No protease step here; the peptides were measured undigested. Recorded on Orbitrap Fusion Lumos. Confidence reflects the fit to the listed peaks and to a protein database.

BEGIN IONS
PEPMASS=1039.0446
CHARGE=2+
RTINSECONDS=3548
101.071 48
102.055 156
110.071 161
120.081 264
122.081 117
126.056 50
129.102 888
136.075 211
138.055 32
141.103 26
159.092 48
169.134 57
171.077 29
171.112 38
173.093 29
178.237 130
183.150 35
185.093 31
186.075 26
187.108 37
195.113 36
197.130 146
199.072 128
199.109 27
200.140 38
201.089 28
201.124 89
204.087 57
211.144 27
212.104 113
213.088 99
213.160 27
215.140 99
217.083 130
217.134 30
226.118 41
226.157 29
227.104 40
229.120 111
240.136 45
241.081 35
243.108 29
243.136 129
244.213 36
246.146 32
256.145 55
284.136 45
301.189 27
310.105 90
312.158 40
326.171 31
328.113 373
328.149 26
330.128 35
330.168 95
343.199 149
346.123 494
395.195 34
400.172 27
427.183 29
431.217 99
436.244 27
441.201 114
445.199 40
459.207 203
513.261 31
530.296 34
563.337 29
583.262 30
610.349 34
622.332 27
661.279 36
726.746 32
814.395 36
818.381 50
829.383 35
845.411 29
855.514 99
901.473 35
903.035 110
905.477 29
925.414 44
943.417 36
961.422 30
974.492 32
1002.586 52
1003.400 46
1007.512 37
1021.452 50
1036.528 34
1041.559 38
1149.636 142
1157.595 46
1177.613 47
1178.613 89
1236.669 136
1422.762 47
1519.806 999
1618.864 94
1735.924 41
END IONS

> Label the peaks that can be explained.
246.15 y2
343.20 y3
855.51 y8
1002.59 y9
1149.64 y10
1236.67 y11
1422.76 y12
1519.81 y13
1618.86 y14
217.08 b2
346.12 b3
459.21 b4
229.12 y2-17
326.17 y3-17
199.07 b2-18
328.11 b3-18
441.20 b4-18
102.06 a1
431.22 a4
169.13 int VP-28
171.11 int GL
183.15 int LP-28
187.11 int SV
197.13 int VP
211.14 int LP
212.10 int PN
213.16 int IV
215.14 int EI-28
243.14 int EI
312.16 int SEI-18
330.17 int SEI
120.08 imm(F)
159.09 imm(W)

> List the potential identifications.
  ESEIVPWSFFSVRGLPNL: 99%

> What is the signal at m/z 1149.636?
m/z 1149.636 is y10: the last 10 residues (FFSVRGLPNL), charge 1+.

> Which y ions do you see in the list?
y2, y3, y8, y9, y10, y11, y12, y13 and y14.